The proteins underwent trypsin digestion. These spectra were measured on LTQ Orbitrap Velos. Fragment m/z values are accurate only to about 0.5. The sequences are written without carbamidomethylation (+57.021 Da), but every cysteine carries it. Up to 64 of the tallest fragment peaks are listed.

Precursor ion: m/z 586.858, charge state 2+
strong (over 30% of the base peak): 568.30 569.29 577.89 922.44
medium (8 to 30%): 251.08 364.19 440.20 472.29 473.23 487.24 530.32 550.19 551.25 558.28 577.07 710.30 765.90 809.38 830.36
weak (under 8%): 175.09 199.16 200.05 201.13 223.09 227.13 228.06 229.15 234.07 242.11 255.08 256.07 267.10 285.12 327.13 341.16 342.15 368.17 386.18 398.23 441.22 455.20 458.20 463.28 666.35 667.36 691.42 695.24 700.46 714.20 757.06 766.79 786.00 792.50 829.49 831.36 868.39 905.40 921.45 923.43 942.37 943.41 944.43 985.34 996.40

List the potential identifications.
LHLVESLLSR(+6)
Assignment confidence: confident

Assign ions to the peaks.
223.09 a2, 251.08 b2, 364.19 b3, 463.28 b4, 530.32 y9++, 577.89 precursor-H2O++, 710.30 y6, 809.38 y7, 922.44 y8, 923.43 y8 isotope

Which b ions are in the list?
b2, b3 and b4.